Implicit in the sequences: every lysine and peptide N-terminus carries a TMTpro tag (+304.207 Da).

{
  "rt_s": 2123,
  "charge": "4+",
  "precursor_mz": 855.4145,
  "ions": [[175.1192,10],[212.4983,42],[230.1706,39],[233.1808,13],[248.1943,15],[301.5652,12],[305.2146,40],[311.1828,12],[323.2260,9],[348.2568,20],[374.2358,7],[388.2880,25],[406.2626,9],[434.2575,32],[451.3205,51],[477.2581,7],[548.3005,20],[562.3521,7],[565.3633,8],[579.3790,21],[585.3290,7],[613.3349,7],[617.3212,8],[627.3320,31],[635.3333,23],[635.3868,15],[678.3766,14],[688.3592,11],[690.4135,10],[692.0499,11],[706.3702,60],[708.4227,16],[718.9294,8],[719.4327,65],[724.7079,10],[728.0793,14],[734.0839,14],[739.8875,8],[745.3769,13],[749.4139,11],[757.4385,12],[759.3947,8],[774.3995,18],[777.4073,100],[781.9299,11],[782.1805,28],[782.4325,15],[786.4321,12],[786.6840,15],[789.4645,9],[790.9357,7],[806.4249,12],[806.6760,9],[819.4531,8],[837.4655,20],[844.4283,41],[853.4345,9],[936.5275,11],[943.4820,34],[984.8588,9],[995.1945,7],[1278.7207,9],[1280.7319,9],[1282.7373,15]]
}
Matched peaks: intact tag = 305.2146, int PGR = 311.1828, a1 = 406.2626, b1 = 434.2575, y1 = 451.3205, b2 = 548.3005, y2-NH3 = 562.3521, y2 = 579.3790, b3-H2O = 617.3212, b10-H3PO4++ = 627.3320, b3 = 635.3333, y5++ = 635.3868, a4 = 678.3766, b4-H2O = 688.3592, y3-H2O = 690.4135, b4 = 706.3702, y3 = 708.4227, y7++ = 719.4327, b12-H3PO4++ = 739.8875, a5 = 749.4139, b5-H2O = 759.3947, b5 = 777.4073, y9-H3PO4++ = 789.4645, y4-H2O = 819.4531, y4 = 837.4655, b7-H3PO4 = 943.4820
Likeliest peptide: ENSAAPS[Phospho]PGRPQS[Phospho]AS[Phospho]PAKEEQK
Certainty: probable, 95%
Mods: phosphorylation on S7, phosphorylation on S13 and phosphorylation on S15
Molecular formula: C117[13C]21H230N33[15N]6O54P3
Error: +2.9 ppm
Explained intensity: 54%
Cleavages seen: 11 of 21
From protein: Paralemmin-1 (Palm, Q9Z0P4)
Residues: 110-131
Order taken from the database: P6-S15, P16-A17

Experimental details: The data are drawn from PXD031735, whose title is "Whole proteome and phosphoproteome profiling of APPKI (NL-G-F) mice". The sample under study is from Mus musculus. Sample details: material: brain. The digesting enzyme was trypsin. Tandem mass spectra were obtained on Q Exactive HF by means of HCD fragmentation.